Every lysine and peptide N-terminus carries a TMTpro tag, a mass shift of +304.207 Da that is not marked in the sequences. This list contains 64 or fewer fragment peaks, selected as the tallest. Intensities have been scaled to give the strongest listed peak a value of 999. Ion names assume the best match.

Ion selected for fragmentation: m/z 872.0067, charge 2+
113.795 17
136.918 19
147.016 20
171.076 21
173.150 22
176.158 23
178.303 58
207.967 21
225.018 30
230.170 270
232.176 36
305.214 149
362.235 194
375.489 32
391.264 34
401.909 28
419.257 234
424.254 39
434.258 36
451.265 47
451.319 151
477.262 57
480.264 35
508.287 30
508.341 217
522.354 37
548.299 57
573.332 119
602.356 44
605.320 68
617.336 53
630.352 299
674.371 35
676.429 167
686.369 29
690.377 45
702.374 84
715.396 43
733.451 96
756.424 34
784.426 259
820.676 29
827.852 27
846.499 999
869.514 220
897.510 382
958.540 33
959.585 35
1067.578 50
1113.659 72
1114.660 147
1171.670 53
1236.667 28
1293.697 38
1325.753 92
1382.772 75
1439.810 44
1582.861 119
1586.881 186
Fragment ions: 451.319 is y1, 508.341 is y2, 676.429 is y4, 733.451 is y5, 846.499 is y6, 959.585 is y7, 1113.659 is y9, 362.235 is b1, 419.257 is b2, 573.332 is b4, 630.352 is b5, 784.426 is b7, 897.510 is b8, 1067.578 is b10, 391.264 is a2, 602.356 is a5, 869.514 is a8, 171.076 is internal P[+15.9949]G, 305.214 is intact tag
Leading candidate: GGPGGPGLP[+15.9949]GPAGK [0.90]
PTMs: oxidation on P9; Matched intensity: 63%; Bonds covered: 10 of 13; From protein: Collagen alpha-1(III) chain (Col3a1, P08121); Location: 596-609; Measured neutral mass: 1741.999 Da; Order not fixed by the main ion series: P3-G4, P6-G7, P11-A12

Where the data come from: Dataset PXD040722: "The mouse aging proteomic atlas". This one is from Mus musculus. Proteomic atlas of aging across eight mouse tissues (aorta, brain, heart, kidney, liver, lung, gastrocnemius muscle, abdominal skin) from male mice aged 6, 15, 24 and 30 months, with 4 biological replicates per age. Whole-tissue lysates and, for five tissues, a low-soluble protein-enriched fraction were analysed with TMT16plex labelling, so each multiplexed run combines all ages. Experimental condition: strain: C57BL/6J; genotype: wild type; mixed in run: ages 6, 15, 24 and 30 months. The proteins underwent trypsin digestion. The measurements were made on Orbitrap Fusion Lumos.